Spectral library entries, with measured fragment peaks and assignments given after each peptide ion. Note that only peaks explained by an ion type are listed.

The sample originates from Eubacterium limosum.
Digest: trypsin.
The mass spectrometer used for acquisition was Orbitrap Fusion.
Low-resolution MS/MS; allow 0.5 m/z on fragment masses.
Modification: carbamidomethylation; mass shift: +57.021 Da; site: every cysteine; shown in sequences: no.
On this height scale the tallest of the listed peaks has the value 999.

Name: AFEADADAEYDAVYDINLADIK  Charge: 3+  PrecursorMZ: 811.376
375.3 479 y3
673.5 200 y6
685.0 394 b13 2+
720.3 148 b7
766.6 367 b14 2+
786.5 242 y7
880.6 170 b16 2+
901.5 224 y8
920.5 119 b9
993.9 312 b18 2+
1029.6 999 b19 2+
1043.4 101 y19 2+
1064.6 559 y9
1065.7 196 y9 13C
1107.6 126 y20 2+
1143.7 286 b21 2+
1269.5 368 b12
1270.4 237 b12 13C
1368.6 384 b13
1369.6 162 b13 13C
Probability: 0.99

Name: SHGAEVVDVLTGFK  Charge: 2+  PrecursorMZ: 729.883
225.1 202 b2
282.2 57 b3
353.2 61 b4
452.2 83 y4
482.2 136 b5
563.4 51 b6-H2O
565.4 77 y5
581.3 199 b6
582.3 39 b6 13C
664.5 183 y6
665.4 49 y6 13C
680.5 141 b7
681.5 74 b7 13C
686.6 106 y13 2+
721.1 216 parent-H2O 2+
779.5 193 y7
780.5 48 y7 13C
795.4 119 b8
878.5 289 y8
879.5 121 y8 13C
894.5 64 b9
977.6 255 y9
978.7 125 y9 13C
1007.6 78 b10
1008.5 40 b10 13C
1106.7 245 y10
1107.7 92 y10 13C
1108.6 48 b11
1177.6 141 y11
1178.7 72 y11 13C
1234.7 999 y12
1235.7 466 y12 13C
Probability: 0.99

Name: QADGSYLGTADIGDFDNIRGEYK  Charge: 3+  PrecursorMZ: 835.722
310.3 90 y2
440.4 102 y7 2+
571.3 208 y9 2+
605.3 102 b6-NH3
657.3 75 y11 2+
714.0 486 y12 2+
718.3 151 b7-NH3
775.4 94 b8-NH3
807.0 207 y14 2+
829.9 873 parent-H2O 3+
857.6 212 y15 2+
885.9 975 y16 2+
942.8 999 y17 2+
1024.3 647 y18 2+
1061.5 161 b11-H2O
1089.8 370 b21-H2O 2+
1096.2 273 y20 2+
1153.8 653 y21 2+
1346.7 77 b14-H2O
Probability: 0.99

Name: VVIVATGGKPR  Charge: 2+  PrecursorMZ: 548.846
440.8 311 y9-H2O 2+
449.8 999 y9 2+
482.3 140 b5
539.8 397 parent-H2O 2+
615.2 666 y6
616.1 320 y6 13C
686.4 386 y7
687.4 149 y7 13C
785.5 422 y8
898.6 235 y9
Probability: 0.99